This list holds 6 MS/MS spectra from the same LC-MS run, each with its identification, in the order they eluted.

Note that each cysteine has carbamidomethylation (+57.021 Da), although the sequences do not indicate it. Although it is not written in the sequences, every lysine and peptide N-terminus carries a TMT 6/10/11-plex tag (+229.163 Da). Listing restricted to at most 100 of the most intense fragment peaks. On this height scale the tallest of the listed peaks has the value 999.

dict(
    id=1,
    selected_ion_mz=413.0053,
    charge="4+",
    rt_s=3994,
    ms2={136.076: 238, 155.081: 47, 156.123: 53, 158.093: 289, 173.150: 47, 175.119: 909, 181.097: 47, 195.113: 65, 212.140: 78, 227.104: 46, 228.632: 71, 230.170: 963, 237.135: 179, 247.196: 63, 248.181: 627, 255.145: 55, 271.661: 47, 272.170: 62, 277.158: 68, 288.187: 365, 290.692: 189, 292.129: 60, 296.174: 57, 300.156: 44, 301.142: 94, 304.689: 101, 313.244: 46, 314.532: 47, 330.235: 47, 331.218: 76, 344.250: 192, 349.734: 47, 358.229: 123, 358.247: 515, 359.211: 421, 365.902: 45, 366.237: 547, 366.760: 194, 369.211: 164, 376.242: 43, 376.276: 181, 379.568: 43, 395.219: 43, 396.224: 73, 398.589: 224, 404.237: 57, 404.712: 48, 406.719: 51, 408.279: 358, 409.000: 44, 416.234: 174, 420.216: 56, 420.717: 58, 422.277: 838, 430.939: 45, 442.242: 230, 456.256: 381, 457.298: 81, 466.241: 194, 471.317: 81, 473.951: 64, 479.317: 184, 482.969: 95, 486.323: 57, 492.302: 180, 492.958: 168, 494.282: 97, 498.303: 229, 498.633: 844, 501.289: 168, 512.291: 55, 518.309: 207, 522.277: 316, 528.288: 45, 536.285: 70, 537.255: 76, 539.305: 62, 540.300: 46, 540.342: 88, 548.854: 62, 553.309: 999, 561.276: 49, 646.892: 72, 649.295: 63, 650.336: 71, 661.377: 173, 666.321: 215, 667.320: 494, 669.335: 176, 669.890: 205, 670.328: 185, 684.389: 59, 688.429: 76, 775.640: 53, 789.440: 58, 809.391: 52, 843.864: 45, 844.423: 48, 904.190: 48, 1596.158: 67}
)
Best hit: QKQPRPPPSR, probability 0.98
Matched peaks:
  158.09 y1-NH3
  175.12 y1
  228.63 y4++
  230.17 whole tag
  277.16 y5++
  330.24 a1
  349.73 b2-NH3++
  358.23 b1
  358.25 b2++
  366.24 b5+++
  395.22 y7-NH3++
  398.59 b6+++
  422.28 b3++
  430.94 b7+++
  456.26 y4
  492.30 b9+++
  536.29 y5-NH3
  540.34 b5-NH3++
  548.85 b5++
  553.31 y5
  789.44 y7-NH3

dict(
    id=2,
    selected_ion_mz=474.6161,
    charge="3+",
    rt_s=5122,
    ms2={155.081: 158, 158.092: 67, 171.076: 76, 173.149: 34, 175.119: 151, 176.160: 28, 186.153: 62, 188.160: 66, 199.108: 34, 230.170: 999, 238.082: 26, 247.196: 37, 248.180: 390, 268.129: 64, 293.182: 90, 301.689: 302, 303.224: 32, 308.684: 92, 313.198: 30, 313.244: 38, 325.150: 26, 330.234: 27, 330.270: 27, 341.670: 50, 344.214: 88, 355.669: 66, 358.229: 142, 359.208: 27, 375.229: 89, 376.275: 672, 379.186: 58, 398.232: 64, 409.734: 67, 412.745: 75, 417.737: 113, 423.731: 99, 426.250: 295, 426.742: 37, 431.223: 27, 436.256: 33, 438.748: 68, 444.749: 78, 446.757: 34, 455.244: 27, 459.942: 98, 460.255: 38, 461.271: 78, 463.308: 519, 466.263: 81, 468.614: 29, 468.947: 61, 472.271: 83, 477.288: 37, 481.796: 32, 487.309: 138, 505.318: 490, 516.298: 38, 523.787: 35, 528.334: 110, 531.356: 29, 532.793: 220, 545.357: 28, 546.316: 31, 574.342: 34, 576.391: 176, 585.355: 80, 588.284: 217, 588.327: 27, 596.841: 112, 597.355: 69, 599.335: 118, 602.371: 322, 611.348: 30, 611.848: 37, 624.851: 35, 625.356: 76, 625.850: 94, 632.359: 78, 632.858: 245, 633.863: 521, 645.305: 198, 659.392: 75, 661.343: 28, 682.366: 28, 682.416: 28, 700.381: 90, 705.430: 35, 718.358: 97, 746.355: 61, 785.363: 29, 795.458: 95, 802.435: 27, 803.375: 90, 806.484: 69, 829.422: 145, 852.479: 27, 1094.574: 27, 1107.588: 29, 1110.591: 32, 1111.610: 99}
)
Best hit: TERTEISK, probability 0.99
Matched peaks:
  230.17 whole tag
  303.22 a1
  308.68 b3++
  344.21 y4-H2O++
  359.21 b4++
  376.28 y1
  423.73 b5++
  460.26 b2
  463.31 y2
  468.61 precursor-H2O+++
  481.80 y6++
  523.79 b7++
  546.32 y7++
  576.39 y3
  599.34 b3-NH3
  700.38 b4-NH3
  705.43 y4
  806.48 y5
  829.42 b5-NH3

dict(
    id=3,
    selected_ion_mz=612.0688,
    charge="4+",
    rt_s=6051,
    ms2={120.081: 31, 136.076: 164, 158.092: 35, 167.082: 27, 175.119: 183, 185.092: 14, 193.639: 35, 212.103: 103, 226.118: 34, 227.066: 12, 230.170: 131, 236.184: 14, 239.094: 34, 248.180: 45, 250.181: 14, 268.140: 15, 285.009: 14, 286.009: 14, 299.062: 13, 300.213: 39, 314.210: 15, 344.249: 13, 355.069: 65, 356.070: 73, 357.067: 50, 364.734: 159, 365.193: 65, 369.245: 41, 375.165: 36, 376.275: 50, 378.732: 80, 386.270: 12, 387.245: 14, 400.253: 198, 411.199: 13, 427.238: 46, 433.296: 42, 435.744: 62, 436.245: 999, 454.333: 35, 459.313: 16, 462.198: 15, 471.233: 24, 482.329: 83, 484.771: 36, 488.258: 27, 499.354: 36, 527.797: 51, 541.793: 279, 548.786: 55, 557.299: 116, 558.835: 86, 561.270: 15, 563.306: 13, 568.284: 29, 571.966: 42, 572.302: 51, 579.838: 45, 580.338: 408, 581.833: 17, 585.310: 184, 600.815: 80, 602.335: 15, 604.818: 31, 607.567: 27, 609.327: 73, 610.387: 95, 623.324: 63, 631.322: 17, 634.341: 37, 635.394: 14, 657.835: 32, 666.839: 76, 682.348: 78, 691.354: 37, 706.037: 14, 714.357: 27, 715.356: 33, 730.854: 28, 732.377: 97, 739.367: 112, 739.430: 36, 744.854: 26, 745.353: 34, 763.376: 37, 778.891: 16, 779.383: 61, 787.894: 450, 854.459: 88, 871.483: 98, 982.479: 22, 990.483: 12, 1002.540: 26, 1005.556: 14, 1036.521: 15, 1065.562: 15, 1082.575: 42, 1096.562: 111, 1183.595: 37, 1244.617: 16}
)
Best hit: RLQEDPNYSPQRFPNAQR, probability 0.99
Matched peaks:
  120.08 imm. F
  136.08 imm. Y
  158.09 y1-NH3
  167.08 internal SP-H2O
  175.12 y1
  185.09 internal SP
  193.64 b1++
  212.10 internal PN
  226.12 internal PQ
  230.17 whole tag
  250.18 b2++
  314.21 b3++
  375.17 internal PNY
  378.73 b4++
  386.27 b1
  411.20 internal PNAQ
  427.24 b5-H2O++
  436.25 b5++
  462.20 internal PNYS
  471.23 y4-NH3
  482.33 b2-NH3
  484.77 b6++
  488.26 y4
  499.35 b2
  541.79 b7++
  548.79 y9-NH3++
  557.30 y9++
  568.28 y5-NH3
  571.97 b12+++
  572.30 b12+++ 13C
  585.31 y5
  600.82 y10++
  607.57 precursor-H2O++++
  610.39 b3-NH3
  623.32 b8++
  657.84 b9-H2O++
  666.84 b9++
  682.35 y11++
  691.35 b15+++
  730.85 y12-NH3++
  732.38 y6
  739.37 y12++
  739.43 b4-NH3
  778.89 y13-H2O++
  787.89 y13++
  854.46 b5-NH3
  871.48 b5
  1036.52 b15++
  1082.58 b7
  1096.56 y9-NH3
  1183.60 y10-NH3

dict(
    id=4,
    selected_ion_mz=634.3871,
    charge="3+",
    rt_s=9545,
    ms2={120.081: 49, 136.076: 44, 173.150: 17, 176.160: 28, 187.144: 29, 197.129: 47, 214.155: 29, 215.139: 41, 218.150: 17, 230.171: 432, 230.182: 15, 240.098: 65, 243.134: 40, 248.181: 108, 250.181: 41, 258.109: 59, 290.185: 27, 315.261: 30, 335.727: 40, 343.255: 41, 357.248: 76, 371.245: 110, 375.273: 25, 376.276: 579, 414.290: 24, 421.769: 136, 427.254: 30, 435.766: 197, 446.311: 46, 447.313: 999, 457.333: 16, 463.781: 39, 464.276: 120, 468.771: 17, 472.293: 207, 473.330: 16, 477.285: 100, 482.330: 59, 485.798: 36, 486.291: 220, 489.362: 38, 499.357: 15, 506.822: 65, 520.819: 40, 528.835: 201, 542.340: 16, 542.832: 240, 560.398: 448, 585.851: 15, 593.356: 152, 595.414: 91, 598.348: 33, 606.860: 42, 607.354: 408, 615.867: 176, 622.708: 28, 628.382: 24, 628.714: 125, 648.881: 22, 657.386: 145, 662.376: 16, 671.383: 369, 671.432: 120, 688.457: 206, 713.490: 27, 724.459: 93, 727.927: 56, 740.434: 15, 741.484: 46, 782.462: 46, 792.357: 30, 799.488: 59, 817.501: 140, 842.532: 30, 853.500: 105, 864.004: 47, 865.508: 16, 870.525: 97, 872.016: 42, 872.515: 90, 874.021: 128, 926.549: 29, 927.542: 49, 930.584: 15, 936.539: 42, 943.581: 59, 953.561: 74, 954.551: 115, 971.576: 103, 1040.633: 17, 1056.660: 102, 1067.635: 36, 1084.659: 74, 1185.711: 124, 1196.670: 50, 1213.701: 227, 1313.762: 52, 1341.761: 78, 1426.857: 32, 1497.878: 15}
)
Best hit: IRLEETLEQLAK, probability 0.99
Matched peaks:
  187.14 internal TL-CO
  197.13 internal TL-H2O
  215.14 internal TL
  230.17 whole tag
  240.10 internal EQ-H2O
  243.13 internal LE
  250.18 b2++
  258.11 internal EQ
  315.26 a1
  343.26 b1
  371.25 b4++
  376.28 y1
  427.25 b5-NH3++
  435.77 b5++
  447.31 y2
  477.29 b6-H2O++
  482.33 b2-NH3
  486.29 b6++
  499.36 b2
  542.83 b7++
  560.40 y3
  595.41 b3-NH3
  598.35 b8-H2O++
  607.35 b8++
  628.38 precursor-H2O+++
  628.71 precursor-NH3+++
  662.38 b9-H2O++
  671.38 b9++
  671.43 y4-NH3
  688.46 y4
  713.49 a4
  724.46 b4-NH3
  727.93 b10++
  741.48 b4
  799.49 y5-H2O
  817.50 y5
  842.53 a5
  853.50 b5-NH3
  870.53 b5
  930.58 y6
  943.58 a6
  953.56 b6-H2O
  954.55 b6-NH3
  971.58 b6
  1056.66 a7
  1067.64 b7-NH3
  1084.66 b7
  1185.71 a8
  1196.67 b8-NH3
  1213.70 b8
  1313.76 a9
  1341.76 b9

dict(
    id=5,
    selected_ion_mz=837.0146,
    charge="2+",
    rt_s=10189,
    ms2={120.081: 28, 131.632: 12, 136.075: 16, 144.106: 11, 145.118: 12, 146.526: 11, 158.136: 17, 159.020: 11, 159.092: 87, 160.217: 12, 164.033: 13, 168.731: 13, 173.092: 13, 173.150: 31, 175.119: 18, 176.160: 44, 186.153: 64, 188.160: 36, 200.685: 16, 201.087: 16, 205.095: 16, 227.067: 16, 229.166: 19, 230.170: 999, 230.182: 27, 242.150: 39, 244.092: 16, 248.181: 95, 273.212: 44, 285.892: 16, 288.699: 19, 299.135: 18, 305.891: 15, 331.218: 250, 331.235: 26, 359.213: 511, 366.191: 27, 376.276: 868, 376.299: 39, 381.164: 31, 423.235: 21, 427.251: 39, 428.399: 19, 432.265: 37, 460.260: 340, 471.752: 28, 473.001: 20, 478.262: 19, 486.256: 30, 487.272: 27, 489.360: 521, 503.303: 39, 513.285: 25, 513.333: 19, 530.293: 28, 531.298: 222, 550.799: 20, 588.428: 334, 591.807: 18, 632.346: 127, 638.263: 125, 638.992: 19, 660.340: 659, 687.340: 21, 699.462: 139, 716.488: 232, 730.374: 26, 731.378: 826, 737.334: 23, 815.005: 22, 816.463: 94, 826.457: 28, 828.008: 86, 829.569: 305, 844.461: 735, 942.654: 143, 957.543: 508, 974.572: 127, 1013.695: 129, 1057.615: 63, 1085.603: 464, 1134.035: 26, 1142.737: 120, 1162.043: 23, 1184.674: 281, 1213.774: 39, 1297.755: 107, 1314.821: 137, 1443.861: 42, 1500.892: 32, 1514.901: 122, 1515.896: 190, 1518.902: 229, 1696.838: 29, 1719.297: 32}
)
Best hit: ETAEALLQVLK, probability 0.99
Matched peaks:
  173.09 internal TA
  201.09 internal AE
  230.17 whole tag
  242.15 internal LQ
  331.22 a1
  359.21 b1
  376.28 y1
  432.27 a2
  460.26 b2
  489.36 y2
  503.30 a3
  513.29 b3-H2O
  531.30 b3
  588.43 y3
  632.35 a4
  660.34 b4
  699.46 y4-NH3
  716.49 y4
  731.38 b5
  816.46 a6
  826.46 b6-H2O
  828.01 precursor-H2O++
  829.57 y5
  844.46 b6
  942.65 y6
  957.54 b7
  1013.70 y7
  1057.62 a8
  1085.60 b8
  1142.74 y8
  1184.67 b9
  1213.77 y9
  1297.76 b10
  1314.82 y10

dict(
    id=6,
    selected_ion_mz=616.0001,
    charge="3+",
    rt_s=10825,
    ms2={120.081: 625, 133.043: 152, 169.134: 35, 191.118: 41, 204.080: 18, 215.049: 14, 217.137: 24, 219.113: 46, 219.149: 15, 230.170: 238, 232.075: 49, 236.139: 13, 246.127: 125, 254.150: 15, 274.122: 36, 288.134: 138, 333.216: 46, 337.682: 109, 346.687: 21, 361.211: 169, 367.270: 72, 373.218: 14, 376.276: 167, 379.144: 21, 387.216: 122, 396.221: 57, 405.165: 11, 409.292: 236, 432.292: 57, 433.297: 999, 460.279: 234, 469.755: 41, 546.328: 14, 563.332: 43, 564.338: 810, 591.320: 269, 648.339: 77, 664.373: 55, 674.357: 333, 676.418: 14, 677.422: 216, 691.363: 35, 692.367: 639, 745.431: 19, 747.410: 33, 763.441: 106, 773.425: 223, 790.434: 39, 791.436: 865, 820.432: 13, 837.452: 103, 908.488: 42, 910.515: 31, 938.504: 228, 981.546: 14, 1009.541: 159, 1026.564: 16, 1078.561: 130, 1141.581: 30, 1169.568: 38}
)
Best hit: MVMTVFACLMGK, probability 0.99
Matched peaks:
  120.08 imm. F
  133.04 imm. C(cam)
  191.12 internal FA-CO
  204.08 internal AC-CO
  219.11 internal FA
  230.17 whole tag
  232.08 internal AC
  246.13 internal CL-CO
  274.12 internal CL
  333.22 a1
  361.21 b1
  376.28 y1
  379.14 internal FAC
  405.17 internal CLM
  433.30 y2
  460.28 b2
  546.33 y3-H2O
  564.34 y3
  591.32 b3
  664.37 a4
  674.36 b4-H2O
  677.42 y4
  692.37 b4
  763.44 a5
  773.43 b5-H2O
  791.44 b5
  820.43 y5-NH3
  837.45 y5
  908.49 y6
  910.52 a6
  938.50 b6
  981.55 a7
  1009.54 b7
  1141.58 a8
  1169.57 b8

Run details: In terms of species, the sample is from Homo sapiens. Proteogenomic study of lung adenocarcinoma in never-smokers lacking EGFR and ALK alterations, integrating genome, transcriptome and TMT-based proteome and phosphoproteome of tumors and adjacent normal tissue. Tumors were classified into proliferation, immune, angiogenesis and metabolism subgroups with distinct outcomes. Each run is one high-pH fraction of a TMT 10-plex set mixing several patients' samples. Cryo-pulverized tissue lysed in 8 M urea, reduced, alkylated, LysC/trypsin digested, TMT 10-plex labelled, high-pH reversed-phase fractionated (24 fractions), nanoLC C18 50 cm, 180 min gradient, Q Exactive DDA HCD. Sample conditions: material: lung tissue; clinical group: never-smoker lung adenocarcinoma without EGFR or ALK alteration; extract: tryptic peptides, high-pH reversed-phase fraction, global proteome; fraction: 8. The proteins had been digested by trypsin. Acquisition: HCD on Q Exactive.